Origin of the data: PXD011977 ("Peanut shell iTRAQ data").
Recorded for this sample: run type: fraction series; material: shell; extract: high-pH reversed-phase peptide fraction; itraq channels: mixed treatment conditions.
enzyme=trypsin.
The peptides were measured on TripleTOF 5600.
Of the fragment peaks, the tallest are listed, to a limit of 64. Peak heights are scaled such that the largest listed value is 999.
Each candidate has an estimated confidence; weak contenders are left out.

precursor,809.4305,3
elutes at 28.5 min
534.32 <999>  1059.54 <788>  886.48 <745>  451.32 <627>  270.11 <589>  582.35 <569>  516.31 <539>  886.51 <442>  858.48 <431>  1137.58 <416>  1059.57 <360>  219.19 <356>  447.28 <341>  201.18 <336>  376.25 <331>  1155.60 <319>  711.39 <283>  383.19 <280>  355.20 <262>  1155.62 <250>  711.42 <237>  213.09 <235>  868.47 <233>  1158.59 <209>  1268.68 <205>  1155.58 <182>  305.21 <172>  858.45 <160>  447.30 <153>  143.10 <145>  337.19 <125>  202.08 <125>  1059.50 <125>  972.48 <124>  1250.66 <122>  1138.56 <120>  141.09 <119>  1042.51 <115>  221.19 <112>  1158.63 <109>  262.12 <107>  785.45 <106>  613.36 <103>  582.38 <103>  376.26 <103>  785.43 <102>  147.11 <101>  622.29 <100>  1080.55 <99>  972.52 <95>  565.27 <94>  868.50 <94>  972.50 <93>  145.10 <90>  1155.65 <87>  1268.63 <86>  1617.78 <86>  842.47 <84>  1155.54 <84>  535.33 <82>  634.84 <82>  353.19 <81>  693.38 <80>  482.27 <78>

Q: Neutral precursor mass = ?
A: With 1.00728 as the proton mass, (m/z − 1.00728) × 3 = 2425.270 Da.

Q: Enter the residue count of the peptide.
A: 18 amino acid residues.

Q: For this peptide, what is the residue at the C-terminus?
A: It is lysine (K).

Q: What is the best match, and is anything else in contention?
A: [iTRAQ8plex]-AASPPGTPDGLVSNFEMK[iTRAQ8plex]
Conf.: confident, 99%

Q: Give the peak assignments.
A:
b3: 534.32
y6: 1059.54
b7: 886.48
y1: 451.32
int PDG: 270.11
y2: 582.35
b3-H2O: 516.31
y4: 858.48
b10-H2O: 1137.58
b2: 447.28
b1: 376.25
b10: 1155.60
y3: 711.39
int PDGL: 383.19
int PD: 213.09
b7-H2O: 868.47
y7: 1158.59
b11: 1268.68
int SN: 202.08
b11-H2O: 1250.66
y6-NH3: 1042.51
int NF: 262.12
b6: 785.45
b4-H2O: 613.36
b9-H2O: 1080.55
y5: 972.50
y3-H2O: 693.38

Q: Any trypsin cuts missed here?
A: There are none.

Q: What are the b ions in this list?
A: b1, b2, b3, b6, b7, b10 and b11.